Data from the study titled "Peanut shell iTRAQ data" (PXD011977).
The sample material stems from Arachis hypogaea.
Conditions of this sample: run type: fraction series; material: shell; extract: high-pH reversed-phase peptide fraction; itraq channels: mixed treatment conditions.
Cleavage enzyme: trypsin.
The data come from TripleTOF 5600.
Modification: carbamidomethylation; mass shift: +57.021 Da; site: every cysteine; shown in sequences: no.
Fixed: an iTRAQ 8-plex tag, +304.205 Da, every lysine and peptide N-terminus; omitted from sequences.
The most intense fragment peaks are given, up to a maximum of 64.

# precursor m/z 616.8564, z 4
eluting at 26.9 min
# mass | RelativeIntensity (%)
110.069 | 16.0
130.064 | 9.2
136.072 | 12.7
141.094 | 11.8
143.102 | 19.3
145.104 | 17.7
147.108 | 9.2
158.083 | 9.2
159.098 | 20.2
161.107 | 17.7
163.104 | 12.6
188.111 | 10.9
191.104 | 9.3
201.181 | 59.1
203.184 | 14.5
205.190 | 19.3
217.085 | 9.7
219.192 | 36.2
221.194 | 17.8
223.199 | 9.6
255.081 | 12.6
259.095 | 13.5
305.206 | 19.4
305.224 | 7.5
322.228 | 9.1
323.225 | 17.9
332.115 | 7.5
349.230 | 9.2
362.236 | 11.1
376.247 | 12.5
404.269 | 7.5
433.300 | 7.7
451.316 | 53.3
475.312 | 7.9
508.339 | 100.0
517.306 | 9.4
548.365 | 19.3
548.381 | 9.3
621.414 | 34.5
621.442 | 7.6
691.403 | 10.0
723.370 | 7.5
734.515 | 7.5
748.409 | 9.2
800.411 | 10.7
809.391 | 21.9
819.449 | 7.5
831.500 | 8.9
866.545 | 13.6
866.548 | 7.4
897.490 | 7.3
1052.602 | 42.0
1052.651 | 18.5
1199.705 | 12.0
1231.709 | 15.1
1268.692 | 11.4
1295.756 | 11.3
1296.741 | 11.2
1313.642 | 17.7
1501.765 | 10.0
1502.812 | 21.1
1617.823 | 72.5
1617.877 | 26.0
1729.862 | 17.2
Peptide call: KEADFSTDDIILGK [very strong]
Molecular formula: C89[13C]21H182N25[15N]3O34 | Share of listed intensity explained: 33% | Bonds covered: 9 of 13 | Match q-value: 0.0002 | Precursor neutral mass: 2463.396 Da | Residues the ladder does not order: K1-E2, A3-D4, S6-D8
Interpreted peaks: [(451.32, "y_1+"), (508.34, "y_2+"), (621.41, "y_3+"), (734.52, "y_4+"), (800.41, "b_9-H2O++"), (866.55, "b_2+"), (1052.60, "b_4+"), (1199.71, "b_5+"), (1268.69, "b_6-H2O+"), (1502.81, "b_8+"), (1617.82, "b_9+")]